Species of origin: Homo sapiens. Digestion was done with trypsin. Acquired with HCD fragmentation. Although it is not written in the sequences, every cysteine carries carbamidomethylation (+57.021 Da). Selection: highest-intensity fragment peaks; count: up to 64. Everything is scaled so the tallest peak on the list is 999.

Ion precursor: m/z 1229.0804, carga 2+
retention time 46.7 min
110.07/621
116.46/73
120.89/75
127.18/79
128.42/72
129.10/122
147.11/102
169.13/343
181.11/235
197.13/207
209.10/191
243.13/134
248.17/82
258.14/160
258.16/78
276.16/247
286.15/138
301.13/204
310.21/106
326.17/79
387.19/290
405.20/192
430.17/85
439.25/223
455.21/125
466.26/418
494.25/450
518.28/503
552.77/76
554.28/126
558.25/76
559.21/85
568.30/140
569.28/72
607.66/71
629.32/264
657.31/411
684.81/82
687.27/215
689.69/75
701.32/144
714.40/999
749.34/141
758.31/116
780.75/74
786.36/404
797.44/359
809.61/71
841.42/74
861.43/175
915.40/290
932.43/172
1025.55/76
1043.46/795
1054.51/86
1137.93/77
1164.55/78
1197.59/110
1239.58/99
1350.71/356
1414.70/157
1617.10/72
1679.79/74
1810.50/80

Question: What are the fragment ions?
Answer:
110.07,imm(H)
129.10,y1-H2O+
147.11,y1+
169.13,int. PV-CO
181.11,int. AH-CO
197.13,int. PV
209.10,int. AH
243.13,int. LE
258.14,y2-H2O+
258.16,a2+
276.16,y2+
286.15,b2+
301.13,int. HY
310.21,int. PVL
326.17,int. PVE
387.19,y3-H2O+
405.20,y3+
430.17,int. HYE
439.25,int. PVLE
455.21,int. PVEE
466.26,a4+
494.25,b4+
518.28,y4+
554.28,int. PVEEV
559.21,int. HYEE
568.30,int. PVLEE
629.32,a5+
657.31,b5+
684.81,b11++
701.32,int. PVEEVM[Oxidation]
714.40,y6+
749.34,b12++
786.36,b6+
797.44,y7-CH4SO+
861.43,y7+
915.40,b7+
1025.55,y9-CH4SO+
1043.46,b8+
1239.58,b10+
1350.71,y12-CH4SO+

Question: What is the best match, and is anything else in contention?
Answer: VWAHYEEQPVEEVM[Oxidation]PVLEEK
Estimated probability: 0.99

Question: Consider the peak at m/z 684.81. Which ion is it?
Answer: m/z 684.81 is due to b11++, that is, the first 11 residues (VWAHYEEQPVE), charge 2+.

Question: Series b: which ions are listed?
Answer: b2, b4, b5, b6, b7, b8, b10, b11 and b12.

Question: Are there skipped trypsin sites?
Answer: There are none.

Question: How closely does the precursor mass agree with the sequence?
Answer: Expected m/z 1229.0858; deviation -4.4 ppm.